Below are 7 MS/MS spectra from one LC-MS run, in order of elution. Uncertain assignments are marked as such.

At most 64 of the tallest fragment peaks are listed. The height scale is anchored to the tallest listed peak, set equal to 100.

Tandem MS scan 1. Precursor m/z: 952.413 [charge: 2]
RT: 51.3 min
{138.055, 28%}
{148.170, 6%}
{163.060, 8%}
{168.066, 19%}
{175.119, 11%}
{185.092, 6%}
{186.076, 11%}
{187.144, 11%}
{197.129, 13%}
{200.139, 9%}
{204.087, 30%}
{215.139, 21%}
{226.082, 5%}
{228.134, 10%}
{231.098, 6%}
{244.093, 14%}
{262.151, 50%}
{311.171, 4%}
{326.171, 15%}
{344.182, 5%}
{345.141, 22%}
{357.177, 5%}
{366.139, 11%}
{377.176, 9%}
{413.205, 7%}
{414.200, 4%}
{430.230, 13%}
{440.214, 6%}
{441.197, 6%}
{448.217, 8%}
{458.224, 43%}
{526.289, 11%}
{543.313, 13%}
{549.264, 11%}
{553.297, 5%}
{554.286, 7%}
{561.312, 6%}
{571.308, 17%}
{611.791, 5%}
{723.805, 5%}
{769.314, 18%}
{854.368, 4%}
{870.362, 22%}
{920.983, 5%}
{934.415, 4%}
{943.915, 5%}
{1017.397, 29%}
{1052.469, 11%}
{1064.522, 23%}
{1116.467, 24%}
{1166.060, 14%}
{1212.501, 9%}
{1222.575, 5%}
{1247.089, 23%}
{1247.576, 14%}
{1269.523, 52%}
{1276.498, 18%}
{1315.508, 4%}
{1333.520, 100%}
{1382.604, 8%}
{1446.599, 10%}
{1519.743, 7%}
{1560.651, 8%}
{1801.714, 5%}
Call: ITENIGC[Carbamidomethyl]VM[Oxidation]TGM[Dioxidation]TADSR (90%)
Fragment assignments: 175.119 y1+ +R, 262.151 y2+ +S, 377.176 y3+ +D, 448.217 y4+ +A, 549.264 y5+ +T, 769.314 y7+ +GM[Dioxidation], 870.362 y8+ +T, 1017.397 y9+ +M[Oxidation], 1116.467 y10+ +V, 1276.498 y11+ +C[Carbamidomethyl], 1333.520 y12+ +G, 1446.599 y13+ +I, 723.805 y13++, 1560.651 y14+ +N, 215.139 b2+ +IT, 344.182 b3+ +E, 458.224 b4+ +N, 571.308 b5+ +I, 1052.469 y10-CH4SO+, 1212.501 y11-CH4SO+, 1269.523 y12-CH4SO+, 1315.508 y12-H2O+, 1382.604 y13-CH4SO+, 197.129 b2-H2O+, 326.171 b3-H2O+, 440.214 b4-H2O+, 441.197 b4-NH3+, 553.297 b5-H2O+, 554.286 b5-NH3+, 187.144 a2+, 430.230 a4+, 543.313 a5+, 200.139 internal NI-CO, 226.082 internal EN-H2O, 228.134 internal NI, 231.098 internal TE, 244.093 internal EN, 345.141 internal TEN, 357.177 internal ENI, 414.200 internal ENIG

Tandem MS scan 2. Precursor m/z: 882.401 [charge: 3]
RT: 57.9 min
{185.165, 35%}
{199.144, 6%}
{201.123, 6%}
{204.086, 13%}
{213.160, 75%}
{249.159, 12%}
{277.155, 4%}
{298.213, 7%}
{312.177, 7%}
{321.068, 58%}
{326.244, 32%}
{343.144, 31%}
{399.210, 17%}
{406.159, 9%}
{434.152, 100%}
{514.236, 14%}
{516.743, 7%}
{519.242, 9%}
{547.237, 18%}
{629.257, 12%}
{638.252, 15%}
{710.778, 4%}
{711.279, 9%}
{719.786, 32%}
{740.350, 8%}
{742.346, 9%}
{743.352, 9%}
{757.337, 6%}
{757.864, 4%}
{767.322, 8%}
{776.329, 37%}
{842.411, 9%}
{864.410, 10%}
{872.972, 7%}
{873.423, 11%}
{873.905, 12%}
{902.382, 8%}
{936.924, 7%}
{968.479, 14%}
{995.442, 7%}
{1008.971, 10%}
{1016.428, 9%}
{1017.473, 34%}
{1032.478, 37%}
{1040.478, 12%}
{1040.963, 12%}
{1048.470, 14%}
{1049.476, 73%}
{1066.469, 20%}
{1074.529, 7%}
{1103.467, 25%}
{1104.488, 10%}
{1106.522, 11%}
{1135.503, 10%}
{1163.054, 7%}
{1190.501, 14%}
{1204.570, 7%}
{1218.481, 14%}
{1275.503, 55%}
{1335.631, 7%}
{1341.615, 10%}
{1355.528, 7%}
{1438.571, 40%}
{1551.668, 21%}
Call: C[Carbamidomethyl]C[Carbamidomethyl]LLPQANC[Carbamidomethyl]SVHTAPPAEASM[Oxidation]GTR with an M+1 precursor (90%)
Fragment assignments: 1032.478 y10+, 516.743 y10++, 1204.570 y12+ +TA, 1341.615 y13+ +H, 936.924 y18++, 1049.476 y20++ +PQ, 321.068 b2+ +C[Carbamidomethyl]C[Carbamidomethyl], 434.152 b3+ +L, 547.237 b4+ +L, 968.479 y10-CH4SO+, 1017.473 y20-CH4SO++, 1040.478 y20-H2O++, 1040.963 y20-NH3++, 995.442 b18-NH3++, 406.159 a3+, 519.242 a4+

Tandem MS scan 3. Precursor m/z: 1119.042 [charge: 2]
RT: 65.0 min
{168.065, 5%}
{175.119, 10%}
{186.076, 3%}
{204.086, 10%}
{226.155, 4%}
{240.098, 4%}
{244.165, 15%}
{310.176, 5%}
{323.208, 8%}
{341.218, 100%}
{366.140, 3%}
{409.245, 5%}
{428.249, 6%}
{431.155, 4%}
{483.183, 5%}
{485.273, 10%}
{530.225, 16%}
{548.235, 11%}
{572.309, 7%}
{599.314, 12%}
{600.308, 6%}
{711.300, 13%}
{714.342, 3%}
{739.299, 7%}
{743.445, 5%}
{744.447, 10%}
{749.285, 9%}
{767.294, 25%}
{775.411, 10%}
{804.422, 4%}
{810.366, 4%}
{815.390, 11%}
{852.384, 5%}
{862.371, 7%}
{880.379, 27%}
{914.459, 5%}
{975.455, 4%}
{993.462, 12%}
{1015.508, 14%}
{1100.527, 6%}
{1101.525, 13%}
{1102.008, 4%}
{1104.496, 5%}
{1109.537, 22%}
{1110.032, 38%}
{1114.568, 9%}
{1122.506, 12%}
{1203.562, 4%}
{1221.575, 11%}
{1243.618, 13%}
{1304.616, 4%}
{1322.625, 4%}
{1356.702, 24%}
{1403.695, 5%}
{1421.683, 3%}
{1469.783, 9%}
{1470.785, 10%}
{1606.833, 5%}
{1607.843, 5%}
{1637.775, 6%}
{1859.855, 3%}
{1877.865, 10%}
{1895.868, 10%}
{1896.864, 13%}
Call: EQQDEHILEVTVTDNGSPPK with an M+1 precursor (99%)
Fragment assignments: 244.165 y2+ +PK, 341.218 y3+ +P, 428.249 y4+ +S, 485.273 y5+ +G, 599.314 y6+ +N, 714.342 y7+ +D, 815.390 y8+ +T, 914.459 y9+ +V, 1015.508 y10+ +T, 1114.568 y11+ +V, 1243.618 y12+ +E, 1356.702 y13+ +L, 1469.783 y14+ +I, 1606.833 y15+ +H, 767.294 b6+, 880.379 b7+ +I, 993.462 b8+ +L, 1122.506 b9+ +E, 1221.575 b10+ +V, 1322.625 b11+ +T, 1421.683 b12+ +V, 1637.775 b14+ +TD, 1895.868 b17+ +NGS, 226.155 y2-H2O+, 323.208 y3-H2O+, 240.098 b2-H2O+, 483.183 b4-H2O+, 749.285 b6-H2O+, 862.371 b7-H2O+, 975.455 b8-H2O+, 1104.496 b9-H2O+, 1203.562 b10-H2O+, 1304.616 b11-H2O+, 1877.865 b17-H2O+, 739.299 a6+, 852.384 a7+, 1109.537 precursor-H2O++, 1110.032 precursor-NH3++, 1470.785 y14+ isotope, 1607.843 y15+ isotope, 1896.864 b17+ isotope

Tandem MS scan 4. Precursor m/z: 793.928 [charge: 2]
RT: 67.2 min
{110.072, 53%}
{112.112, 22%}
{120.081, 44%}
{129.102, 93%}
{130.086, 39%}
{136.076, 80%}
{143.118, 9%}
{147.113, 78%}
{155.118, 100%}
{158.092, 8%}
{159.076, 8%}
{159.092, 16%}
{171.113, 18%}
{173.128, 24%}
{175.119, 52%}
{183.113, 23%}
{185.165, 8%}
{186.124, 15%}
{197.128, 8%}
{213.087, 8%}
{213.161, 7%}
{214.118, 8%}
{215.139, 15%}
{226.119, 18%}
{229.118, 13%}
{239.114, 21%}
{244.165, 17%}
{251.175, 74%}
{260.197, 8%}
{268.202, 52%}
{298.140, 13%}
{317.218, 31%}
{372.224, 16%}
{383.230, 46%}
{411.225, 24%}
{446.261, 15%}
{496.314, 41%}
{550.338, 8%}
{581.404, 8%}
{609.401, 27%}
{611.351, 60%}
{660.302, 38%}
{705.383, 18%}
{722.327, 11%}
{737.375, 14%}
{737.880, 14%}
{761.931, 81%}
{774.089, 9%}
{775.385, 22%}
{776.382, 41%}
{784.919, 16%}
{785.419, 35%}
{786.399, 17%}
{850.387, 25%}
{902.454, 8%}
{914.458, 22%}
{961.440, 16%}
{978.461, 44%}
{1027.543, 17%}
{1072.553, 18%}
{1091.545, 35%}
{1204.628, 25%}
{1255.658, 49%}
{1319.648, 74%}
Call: [Delta:H(2)C(2)]-IKDLLQQM[Oxidation]EEGLK (80%)
Fragment assignments: 147.113 y1+ +K, 260.197 y2+ +L, 317.218 y3+ +G, 446.261 y4+ +E, 850.387 y7+ +QM[Oxidation]E, 978.461 y8+ +Q, 1091.545 y9+ +L, 1204.628 y10+ +L, 1319.648 y11+ +D, 268.202 b2+ +[Delta:H(2)C(2)]-IK, 383.230 b3+ +D, 496.314 b4+ +L, 609.401 b5+ +L, 129.102 y1-H2O+, 130.086 y1-NH3+, 786.399 y7-CH4SO+, 914.458 y8-CH4SO+, 961.440 y8-NH3+, 1027.543 y9-CH4SO+, 1255.658 y11-CH4SO+, 251.175 b2-NH3+, 112.112 a1+, 581.404 a5+, 761.931 precursor-CH4SO++, 784.919 precursor-H2O++, 785.419 precursor-NH3++

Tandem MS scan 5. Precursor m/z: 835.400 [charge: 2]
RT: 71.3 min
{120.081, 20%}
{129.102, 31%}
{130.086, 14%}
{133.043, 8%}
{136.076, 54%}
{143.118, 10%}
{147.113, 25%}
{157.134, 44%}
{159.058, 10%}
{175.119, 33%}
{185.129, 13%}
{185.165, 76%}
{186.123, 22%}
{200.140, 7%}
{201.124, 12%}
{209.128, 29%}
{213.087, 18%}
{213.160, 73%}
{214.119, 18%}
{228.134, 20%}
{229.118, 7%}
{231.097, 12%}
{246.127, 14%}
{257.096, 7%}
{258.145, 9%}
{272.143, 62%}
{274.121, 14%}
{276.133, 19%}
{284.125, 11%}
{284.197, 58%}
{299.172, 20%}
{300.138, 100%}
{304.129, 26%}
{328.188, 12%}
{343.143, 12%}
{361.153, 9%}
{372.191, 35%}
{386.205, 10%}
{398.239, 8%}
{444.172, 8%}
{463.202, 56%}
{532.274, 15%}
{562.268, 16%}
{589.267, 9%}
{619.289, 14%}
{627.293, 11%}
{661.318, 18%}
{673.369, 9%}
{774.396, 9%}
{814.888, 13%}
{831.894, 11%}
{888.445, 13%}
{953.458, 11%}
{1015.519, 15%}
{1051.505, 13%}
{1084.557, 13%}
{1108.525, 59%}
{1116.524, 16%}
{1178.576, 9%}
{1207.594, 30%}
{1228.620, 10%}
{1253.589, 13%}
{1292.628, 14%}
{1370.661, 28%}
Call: [Delta:H(2)C(2)]-LC[Carbamidomethyl]YVGYNIEQEQK (90%)
Fragment assignments: 147.113 y1+ +K, 532.274 y4+ +QEQ, 661.318 y5+ +E, 774.396 y6+ +I, 888.445 y7+ +N, 1051.505 y8+ +Y, 1108.525 y9+ +G, 1207.594 y10+ +V, 1370.661 y11+ +Y, 300.138 b2+ +[Delta:H(2)C(2)]-LC[Carbamidomethyl], 463.202 b3+ +Y, 562.268 b4+ +V, 619.289 b5+ +G, 129.102 y1-H2O+, 130.086 y1-NH3+, 258.145 y2-NH3+, 386.205 y3-H2O+, 272.143 a2+, 133.043 imm. C(cam), 136.076 imm. Y

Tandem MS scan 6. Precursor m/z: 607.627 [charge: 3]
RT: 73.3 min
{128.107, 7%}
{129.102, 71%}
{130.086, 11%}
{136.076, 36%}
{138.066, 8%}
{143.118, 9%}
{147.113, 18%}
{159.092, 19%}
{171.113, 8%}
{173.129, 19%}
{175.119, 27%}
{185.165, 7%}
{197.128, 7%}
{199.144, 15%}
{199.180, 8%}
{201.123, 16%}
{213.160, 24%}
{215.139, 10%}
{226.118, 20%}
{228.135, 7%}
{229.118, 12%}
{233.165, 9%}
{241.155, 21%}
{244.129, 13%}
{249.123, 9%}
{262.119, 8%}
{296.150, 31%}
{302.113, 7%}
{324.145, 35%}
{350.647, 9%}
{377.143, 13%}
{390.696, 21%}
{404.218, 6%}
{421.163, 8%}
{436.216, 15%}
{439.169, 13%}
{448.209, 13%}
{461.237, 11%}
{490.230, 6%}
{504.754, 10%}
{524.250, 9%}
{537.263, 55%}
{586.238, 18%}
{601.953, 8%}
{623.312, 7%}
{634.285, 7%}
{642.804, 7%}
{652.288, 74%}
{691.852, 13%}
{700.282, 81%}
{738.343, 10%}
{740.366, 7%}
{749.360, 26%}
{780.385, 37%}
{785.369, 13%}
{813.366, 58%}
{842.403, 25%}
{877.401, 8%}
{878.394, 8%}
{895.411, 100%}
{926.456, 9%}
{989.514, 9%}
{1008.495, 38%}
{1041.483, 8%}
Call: no reliable match

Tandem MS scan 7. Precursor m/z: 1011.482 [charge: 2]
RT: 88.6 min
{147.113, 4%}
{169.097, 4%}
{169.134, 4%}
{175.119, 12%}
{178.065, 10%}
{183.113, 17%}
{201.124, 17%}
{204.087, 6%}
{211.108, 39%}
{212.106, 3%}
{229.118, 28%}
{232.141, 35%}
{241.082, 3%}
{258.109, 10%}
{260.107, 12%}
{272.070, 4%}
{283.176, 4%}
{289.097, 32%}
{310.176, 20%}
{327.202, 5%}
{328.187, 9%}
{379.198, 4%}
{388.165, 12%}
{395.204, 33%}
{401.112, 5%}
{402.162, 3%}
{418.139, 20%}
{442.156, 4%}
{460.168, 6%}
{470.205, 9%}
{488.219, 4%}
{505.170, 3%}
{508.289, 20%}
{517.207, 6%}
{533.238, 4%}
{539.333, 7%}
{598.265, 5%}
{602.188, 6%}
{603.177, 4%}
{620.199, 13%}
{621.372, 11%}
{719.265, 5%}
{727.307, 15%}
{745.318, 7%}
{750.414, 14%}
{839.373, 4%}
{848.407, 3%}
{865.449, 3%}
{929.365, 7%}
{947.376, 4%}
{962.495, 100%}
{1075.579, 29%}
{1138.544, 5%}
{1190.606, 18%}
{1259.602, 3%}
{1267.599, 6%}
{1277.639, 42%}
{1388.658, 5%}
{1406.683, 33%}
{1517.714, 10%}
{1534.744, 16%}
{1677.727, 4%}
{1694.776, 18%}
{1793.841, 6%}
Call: [Acetyl]-SVVC[Carbamidomethyl]QESDLPDELLYGR (70%)
Fragment assignments: 175.119 y1+ +R, 232.141 y2+ +G, 395.204 y3+ +Y, 508.289 y4+ +L, 621.372 y5+ +L, 750.414 y6+ +E, 865.449 y7+ +D, 962.495 y8+ +P, 1075.579 y9+ +L, 1190.606 y10+ +D, 1277.639 y11+ +S, 1406.683 y12+ +E, 1534.744 y13+ +Q, 1694.776 y14+ +C[Carbamidomethyl], 1793.841 y15+ +V, 229.118 b2+ +[Acetyl]-SV, 328.187 b3+ +V, 488.219 b4+ +C[Carbamidomethyl], 745.318 b6+ +QE, 947.376 b8+ +SD, 1388.658 y12-H2O+, 1517.714 y13-NH3+, 839.373 y14-NH3++, 211.108 b2-H2O+, 310.176 b3-H2O+, 470.205 b4-H2O+, 598.265 b5-H2O+, 727.307 b6-H2O+, 929.365 b8-H2O+, 201.124 a2+, 258.109 internal QE, 260.107 internal VC[Carbamidomethyl], 289.097 internal C[Carbamidomethyl]Q, 388.165 internal VC[Carbamidomethyl]Q, 418.139 internal C[Carbamidomethyl]QE, 460.168 internal QESD, 505.170 internal C[Carbamidomethyl]QES, 517.207 internal VC[Carbamidomethyl]QE

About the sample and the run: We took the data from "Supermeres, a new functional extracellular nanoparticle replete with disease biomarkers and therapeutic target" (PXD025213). The sample is from Homo sapiens. The peptides result from digestion with trypsin. Mass spectrometer Q Exactive Plus, fragmentation HCD.